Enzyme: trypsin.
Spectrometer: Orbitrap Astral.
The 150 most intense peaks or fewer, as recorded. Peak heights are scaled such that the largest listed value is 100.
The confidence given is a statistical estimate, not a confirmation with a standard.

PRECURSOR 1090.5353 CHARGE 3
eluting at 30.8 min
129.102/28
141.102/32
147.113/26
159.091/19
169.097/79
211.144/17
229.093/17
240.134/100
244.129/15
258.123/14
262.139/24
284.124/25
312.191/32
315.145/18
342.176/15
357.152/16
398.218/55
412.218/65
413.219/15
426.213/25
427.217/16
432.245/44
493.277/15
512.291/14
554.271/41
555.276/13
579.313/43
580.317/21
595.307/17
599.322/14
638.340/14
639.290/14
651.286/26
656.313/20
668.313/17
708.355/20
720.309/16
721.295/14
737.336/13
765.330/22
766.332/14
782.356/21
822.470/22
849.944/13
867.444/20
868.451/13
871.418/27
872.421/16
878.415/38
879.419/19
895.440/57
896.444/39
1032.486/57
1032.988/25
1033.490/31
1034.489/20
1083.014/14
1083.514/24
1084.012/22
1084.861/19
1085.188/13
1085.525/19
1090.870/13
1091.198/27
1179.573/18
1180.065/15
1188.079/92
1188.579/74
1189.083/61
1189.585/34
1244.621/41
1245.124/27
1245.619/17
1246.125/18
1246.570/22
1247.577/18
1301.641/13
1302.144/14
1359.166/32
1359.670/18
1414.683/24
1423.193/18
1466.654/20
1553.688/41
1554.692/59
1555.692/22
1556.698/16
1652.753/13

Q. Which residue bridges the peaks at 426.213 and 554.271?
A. The two peaks differ by 128.058; this matches glutamine (Q), residue mass 128.059.

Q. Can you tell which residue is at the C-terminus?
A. Residue: lysine (K).

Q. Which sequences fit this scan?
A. PAAWQNNLPLTPADKVSGYNNFYEFGLDK
Estimated probability: 0.99

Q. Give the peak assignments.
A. 147.113 y_1; 262.139 y_2; 432.245 y_4; 579.313 y_5; 708.355 y_6; 871.418 y_7; 1246.570 y_10; 1466.654 y_12; 1553.688 y_13; 1652.753 y_14; 1032.486 y_18++; 1083.014 y_19++; 1188.079 y_21++; 1244.621 y_22++; 1301.641 y_23++; 169.097 b_2; 240.134 b_3; 426.213 b_4; 554.271 b_5; 668.313 b_6; 782.356 b_7; 895.440 b_8; 129.102 y_1-H2O; 244.129 y_2-H2O; 1179.573 y_21-NH3++; 651.286 b_6-NH3; 765.330 b_7-NH3; 878.415 b_8-NH3; 849.944 b_16-H2O++; 141.102 a_2; 398.218 a_4; 867.444 a_8; 1084.861 prec-NH3+++; 211.144 internal-LP; 229.093 internal-NN; 258.123 internal-AW; 284.124 internal-PAD; 312.191 internal-PLT; 315.145 internal-WQ; 342.176 internal-NNL; 357.152 internal-QNN; 412.218 internal-PADK; 595.307 internal-PLTPAD; 159.091 immonium W; 413.219 internal-PADK 13C; 555.276 b_5 13C; 580.317 y_5 13C; 766.332 b_7-NH3 13C; 868.451 a_8 13C; 872.421 y_7 13C; 879.419 b_8-NH3 13C; 896.444 b_8 13C; 1032.988 y_18++ 13C; 1033.490 y_18++ 13C2; 1083.514 y_19++ 13C; 1084.012 y_19++ 13C2; 1085.188 prec-NH3+++ 13C; 1085.525 prec-NH3+++ 13C2; 1180.065 y_21-NH3++ 13C; 1188.579 y_21++ 13C; 1189.083 y_21++ 13C2; 1189.585 y_21++ 13C3; 1245.124 y_22++ 13C; 1245.619 y_22++ 13C2; 1246.125 y_22++ 13C3; 1247.577 y_10 13C; 1302.144 y_23++ 13C; 1554.692 y_13 13C; 1555.692 y_13 13C2; 1556.698 y_13 13C3

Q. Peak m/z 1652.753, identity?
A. At m/z 1652.753 the ion is y_14, which denotes the last 14 residues (VSGYNNFYEFGLDK), charge 1+.

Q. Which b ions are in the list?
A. b2, b3, b4, b5, b6, b7 and b8.

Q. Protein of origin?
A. Protein-methionine-sulfoxide reductase catalytic subunit MsrP (msrP, Q8XB74), residues 69 to 97.

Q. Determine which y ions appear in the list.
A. y1, y2, y4, y5, y6, y7, y10, y12, y13, y14, y18, y19, y21, y22 and y23.